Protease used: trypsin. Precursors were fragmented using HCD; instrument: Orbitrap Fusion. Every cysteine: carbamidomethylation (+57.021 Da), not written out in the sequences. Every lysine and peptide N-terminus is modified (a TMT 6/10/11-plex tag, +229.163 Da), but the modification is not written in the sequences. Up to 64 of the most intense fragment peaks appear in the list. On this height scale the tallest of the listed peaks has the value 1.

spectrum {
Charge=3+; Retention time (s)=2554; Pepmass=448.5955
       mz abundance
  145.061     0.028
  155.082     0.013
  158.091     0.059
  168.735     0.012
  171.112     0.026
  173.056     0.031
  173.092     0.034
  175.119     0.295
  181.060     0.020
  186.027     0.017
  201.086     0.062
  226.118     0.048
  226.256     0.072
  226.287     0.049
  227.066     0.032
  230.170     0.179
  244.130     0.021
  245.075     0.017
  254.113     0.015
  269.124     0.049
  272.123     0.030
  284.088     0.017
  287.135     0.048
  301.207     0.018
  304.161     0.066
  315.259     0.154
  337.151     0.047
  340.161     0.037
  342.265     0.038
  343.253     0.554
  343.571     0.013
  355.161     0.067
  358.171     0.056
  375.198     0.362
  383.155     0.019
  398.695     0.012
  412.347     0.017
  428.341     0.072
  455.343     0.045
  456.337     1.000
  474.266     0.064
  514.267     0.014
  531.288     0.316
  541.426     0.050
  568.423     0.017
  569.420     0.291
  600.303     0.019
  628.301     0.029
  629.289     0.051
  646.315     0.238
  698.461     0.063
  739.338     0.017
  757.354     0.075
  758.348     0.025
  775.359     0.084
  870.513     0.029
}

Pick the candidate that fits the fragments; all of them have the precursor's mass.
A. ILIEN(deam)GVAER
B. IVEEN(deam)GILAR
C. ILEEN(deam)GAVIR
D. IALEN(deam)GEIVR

A

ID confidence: near certain
Assignments:
145.061	N(deam)G-CO internal
158.091	y1-NH3
171.112	VA internal
173.056	N(deam)G internal
173.092	AE-CO internal
175.119	y1
201.086	AE internal
227.066	EN(deam)-H2O internal
230.170	intact tag
245.075	EN(deam) internal
272.123	N(deam)GV internal
287.135	y2-NH3
304.161	y2
315.259	a1
343.253	b1
358.171	y3-NH3
375.198	y3
428.341	a2
456.337	b2
474.266	y4
514.267	y5-NH3
531.288	y5
541.426	a3
569.420	b3
628.301	y6-H2O
629.289	y6-NH3
646.315	y6
698.461	b4
757.354	y7-H2O
775.359	y7
870.513	b6